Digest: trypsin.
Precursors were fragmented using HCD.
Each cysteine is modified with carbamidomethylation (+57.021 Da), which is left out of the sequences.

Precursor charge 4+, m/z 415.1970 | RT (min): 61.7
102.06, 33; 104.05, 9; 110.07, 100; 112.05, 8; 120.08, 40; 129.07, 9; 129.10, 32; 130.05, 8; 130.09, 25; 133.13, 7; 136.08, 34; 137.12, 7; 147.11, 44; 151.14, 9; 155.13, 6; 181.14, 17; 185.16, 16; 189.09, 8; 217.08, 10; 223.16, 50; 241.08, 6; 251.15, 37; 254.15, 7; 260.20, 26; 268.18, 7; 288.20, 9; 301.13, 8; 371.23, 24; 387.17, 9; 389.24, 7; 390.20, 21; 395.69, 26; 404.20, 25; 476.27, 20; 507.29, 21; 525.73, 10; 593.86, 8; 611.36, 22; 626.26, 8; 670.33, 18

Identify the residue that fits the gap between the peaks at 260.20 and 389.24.
The gap comes to 129.04. The residue that fits is glutamate (E), residue mass 129.04.

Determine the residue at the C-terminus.
That is lysine (K).

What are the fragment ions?
147.11 is y1 | 260.20 is y2 | 389.24 is y3 | 476.27 is y4 | 251.15 is b2 | 670.33 is b5 | 404.20 is b6^2+ | 129.10 is y1-H2O | 130.09 is y1-NH3 | 371.23 is y3-H2O | 395.69 is b6-NH3^2+ | 525.73 is b8-NH3^2+ | 626.26 is b10-H2O^2+ | 223.16 is a2 | 189.09 is SE-CO internal | 217.08 is SE internal | 301.13 is YH internal | 102.06 is imm(E) | 104.05 is imm(M) | 110.07 is imm(H) | 136.08 is imm(Y)

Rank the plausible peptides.
HIQQYHMEDSEIK, firm

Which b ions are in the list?
b2, b5 and b6.

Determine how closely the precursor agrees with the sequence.
The m/z calculates to 415.1964, so the error is +1.4 ppm.